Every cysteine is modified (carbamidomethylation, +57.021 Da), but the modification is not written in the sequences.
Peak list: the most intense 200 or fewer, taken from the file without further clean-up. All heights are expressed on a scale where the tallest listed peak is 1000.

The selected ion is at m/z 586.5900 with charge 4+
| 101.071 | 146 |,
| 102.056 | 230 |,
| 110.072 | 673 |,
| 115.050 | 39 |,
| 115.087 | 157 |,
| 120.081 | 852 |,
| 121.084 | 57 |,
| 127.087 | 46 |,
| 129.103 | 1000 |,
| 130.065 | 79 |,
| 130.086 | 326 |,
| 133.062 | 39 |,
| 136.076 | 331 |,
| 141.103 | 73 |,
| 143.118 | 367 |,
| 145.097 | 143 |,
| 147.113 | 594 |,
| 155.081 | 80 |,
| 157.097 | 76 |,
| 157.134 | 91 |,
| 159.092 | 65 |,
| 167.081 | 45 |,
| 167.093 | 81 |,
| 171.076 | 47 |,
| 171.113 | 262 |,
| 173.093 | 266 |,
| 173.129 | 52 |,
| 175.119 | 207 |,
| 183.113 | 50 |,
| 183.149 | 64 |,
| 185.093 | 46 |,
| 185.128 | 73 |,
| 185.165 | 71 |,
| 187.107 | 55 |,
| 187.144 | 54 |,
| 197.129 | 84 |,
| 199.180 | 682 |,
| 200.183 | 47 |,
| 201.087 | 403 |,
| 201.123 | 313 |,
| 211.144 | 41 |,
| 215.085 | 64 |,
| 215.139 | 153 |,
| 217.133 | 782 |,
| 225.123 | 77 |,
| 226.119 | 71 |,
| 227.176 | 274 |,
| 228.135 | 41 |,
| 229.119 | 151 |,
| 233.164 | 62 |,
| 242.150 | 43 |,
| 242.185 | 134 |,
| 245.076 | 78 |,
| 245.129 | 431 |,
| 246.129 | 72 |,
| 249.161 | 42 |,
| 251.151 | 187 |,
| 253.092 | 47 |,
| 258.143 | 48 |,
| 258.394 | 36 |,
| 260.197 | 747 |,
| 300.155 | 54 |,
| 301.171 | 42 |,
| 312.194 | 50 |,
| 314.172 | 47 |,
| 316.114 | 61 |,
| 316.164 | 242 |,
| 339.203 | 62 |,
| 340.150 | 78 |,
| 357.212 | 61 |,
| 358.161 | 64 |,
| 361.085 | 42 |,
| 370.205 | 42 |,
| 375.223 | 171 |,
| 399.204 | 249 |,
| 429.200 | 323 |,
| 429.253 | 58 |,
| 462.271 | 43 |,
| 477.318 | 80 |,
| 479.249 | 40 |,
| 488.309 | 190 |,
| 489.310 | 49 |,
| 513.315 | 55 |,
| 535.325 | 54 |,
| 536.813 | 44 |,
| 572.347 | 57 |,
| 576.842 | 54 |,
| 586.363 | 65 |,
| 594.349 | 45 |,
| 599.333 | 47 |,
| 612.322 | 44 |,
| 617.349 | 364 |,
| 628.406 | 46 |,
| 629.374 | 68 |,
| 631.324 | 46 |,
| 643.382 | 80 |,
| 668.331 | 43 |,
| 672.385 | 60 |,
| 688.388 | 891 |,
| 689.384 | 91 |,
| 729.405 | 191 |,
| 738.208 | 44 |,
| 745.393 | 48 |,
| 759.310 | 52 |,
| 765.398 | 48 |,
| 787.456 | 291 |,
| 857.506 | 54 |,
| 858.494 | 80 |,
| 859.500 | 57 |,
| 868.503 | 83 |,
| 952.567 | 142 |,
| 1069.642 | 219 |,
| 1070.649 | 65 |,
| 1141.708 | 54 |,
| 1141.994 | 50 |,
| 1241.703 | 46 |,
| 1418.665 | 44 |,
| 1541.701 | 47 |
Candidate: LLLHHDKLVPFATAVAELDLK (near certain, 99%)
Elemental formula: C110H179N27O29
Precursor error: -2.3 ppm
Explained intensity: 74%
Backbone bonds with an ion: 14 of 20
Precursor neutral mass: 2342.331 Da
Residues whose order the peaks leave open: L3-H4, H5-D6, L8-V9, P10-A12
Peak annotations: 102.056 (Imm-E), 110.072 (Imm-H), 120.081 (Imm-F), 121.084 (Imm-F M+1), 129.103 (y1-H2O), 130.086 (y1-NH3), 143.118 (internal AV-CO), 145.097 (internal AT-CO), 147.113 (y1), 155.081 (internal AT-H2O), 171.113 (internal AV), 173.093 (internal AT), 197.129 (internal VP), 199.180 (a2), 200.183 (a2 M+1), 201.087 (internal AE), 201.123 (internal LD-CO), 217.133 (internal PF-CO), 227.176 (b2), 229.119 (internal LD), 242.150 (internal AVA), 242.185 (y2-H2O), 245.129 (internal PF), 251.151 (internal LH), 253.092 (internal HD), 260.197 (y2), 300.155 (internal VAE), 314.172 (internal AEL), 316.164 (internal PFA), 340.150 (internal ELD-H2O), 357.212 (y3-H2O), 358.161 (internal ELD), 375.223 (y3), 429.200 (internal AELD), 429.253 (b7^2+), 462.271 (b12^3+), 477.318 (b4), 488.309 (y4), 489.310 (y4 M+1), 535.325 (b9^2+), 599.333 (y5-H2O), 617.349 (y5), 688.388 (y6), 729.405 (b6), 787.456 (y7), 857.506 (b7), 858.494 (y8), 859.500 (y8 M+1), 952.567 (b8-H2O), 1069.642 (b9), 1070.649 (b9 M+1)

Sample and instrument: The sample under study is from Homo sapiens. Conditions of this sample: material: peripheral blood mononuclear cells; treatment: untreated control; extract: cytoplasmic proteins; method: LC-MS/MS, Q Exactive. Proteins were cut into peptides with trypsin. Fragmented by HCD.